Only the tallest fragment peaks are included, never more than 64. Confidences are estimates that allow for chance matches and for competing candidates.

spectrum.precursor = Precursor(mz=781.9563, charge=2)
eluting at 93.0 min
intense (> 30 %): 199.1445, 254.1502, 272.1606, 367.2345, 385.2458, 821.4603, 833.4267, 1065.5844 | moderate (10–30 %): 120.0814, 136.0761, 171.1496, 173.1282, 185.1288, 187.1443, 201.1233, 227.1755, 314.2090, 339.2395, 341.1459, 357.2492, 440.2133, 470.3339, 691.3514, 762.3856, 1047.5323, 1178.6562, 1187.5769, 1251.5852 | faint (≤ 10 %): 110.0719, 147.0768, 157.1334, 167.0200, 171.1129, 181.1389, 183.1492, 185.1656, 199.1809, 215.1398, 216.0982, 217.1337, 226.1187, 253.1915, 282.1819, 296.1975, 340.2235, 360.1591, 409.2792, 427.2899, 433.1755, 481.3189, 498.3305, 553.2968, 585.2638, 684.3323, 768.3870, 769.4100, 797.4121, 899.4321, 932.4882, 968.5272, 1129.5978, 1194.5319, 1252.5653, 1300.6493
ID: LASLLPFPQDVINK[+8.0142] (0.99)
Modified residues: a heavy SILAC label on K14
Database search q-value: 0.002
Observed mass: 1561.898 Da
Order not shown by the fragments: L1-A2, P8-D10, V11-K14
Ions assigned: {"imm(F)": 120.08, "a2": 157.13, "b2": 185.13, "b3-18": 254.15, "b3": 272.16, "internal-SLL-18": 296.20, "internal-SLL": 314.21, "internal-PQD": 341.15, "a4": 357.25, "b4-18": 367.23, "b4": 385.25, "internal-PQDV": 440.21, "a5": 470.33, "y4": 481.32, "b5": 498.33, "internal-PQDVI": 553.30, "internal-PFPQD": 585.26, "internal-PFPQDV": 684.33, "y7": 821.46, "y8": 968.53, "y9": 1065.58, "y10": 1178.66}

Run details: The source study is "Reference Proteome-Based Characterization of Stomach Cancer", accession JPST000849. The specimen is from Homo sapiens. Conditions of this sample: strain: SNU-1; material: cells; health: stomach cancer; fraction: fraction 7. Protein digestion was performed with trypsin. The instrument in this experiment was Q Exactive; ions were fragmented by HCD.